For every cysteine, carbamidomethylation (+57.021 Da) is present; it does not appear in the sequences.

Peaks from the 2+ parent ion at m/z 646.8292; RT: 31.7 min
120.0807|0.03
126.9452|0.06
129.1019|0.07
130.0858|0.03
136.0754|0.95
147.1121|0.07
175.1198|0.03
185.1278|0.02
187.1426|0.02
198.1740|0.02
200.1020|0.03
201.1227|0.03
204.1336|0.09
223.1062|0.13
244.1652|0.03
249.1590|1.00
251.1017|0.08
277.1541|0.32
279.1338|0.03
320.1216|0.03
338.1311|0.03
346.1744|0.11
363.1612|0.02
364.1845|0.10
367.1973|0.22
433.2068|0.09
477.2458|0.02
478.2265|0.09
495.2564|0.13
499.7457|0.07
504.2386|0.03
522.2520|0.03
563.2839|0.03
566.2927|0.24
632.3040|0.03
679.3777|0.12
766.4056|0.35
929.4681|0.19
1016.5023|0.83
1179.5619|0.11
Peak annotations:
129.10  y1-H2O
130.09  y1-NH3
136.08  immonium Y
147.11  y1
185.13  int. LA
200.10  int. AQ
201.12  int. SL
204.13  y2
223.11  int. YS-CO
249.16  a2
251.10  int. YS
277.15  b2
320.12  int. SYS-H2O
338.13  int. SYS
346.17  b3-H2O
364.18  b3
367.20  y3
477.25  y4-H2O
478.23  y4-NH3
495.26  y4
499.75  y9-H2O++
566.29  y5
679.38  y6
766.41  y7
929.47  y8
1016.50  y9
1179.56  y10
Peptide: LYSYSLAQYGK (confidence 99%)
Chemical formula: C61H89N13O18 | Error: -0.8 ppm | Explained intensity: 92% | Measured neutral mass: 1291.644 Da

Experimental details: Enzymatic digestion was performed using trypsin. Fragmentation by HCD.